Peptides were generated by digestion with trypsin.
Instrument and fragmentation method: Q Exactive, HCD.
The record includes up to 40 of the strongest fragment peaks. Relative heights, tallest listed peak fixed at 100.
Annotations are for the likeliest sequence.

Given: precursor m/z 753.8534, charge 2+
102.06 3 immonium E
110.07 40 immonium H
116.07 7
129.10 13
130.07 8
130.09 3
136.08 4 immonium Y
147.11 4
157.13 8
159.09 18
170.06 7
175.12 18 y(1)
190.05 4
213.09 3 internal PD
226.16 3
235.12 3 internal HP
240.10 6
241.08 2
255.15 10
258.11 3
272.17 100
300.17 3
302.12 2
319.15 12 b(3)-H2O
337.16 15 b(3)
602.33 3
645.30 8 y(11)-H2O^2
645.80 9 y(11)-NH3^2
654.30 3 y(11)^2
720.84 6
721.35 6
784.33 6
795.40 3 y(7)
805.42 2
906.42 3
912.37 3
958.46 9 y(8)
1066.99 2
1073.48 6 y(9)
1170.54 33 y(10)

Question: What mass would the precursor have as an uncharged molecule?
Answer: Evaluating 2 × (m/z − 1.00728) gives 1505.692 Da.

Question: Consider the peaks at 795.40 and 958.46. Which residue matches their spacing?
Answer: Spacing 163.06 -> tyrosine (Y), residue mass 163.06.

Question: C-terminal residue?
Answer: Arginine [R].

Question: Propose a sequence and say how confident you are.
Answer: AQHPDYSFGELSR (high, 99%)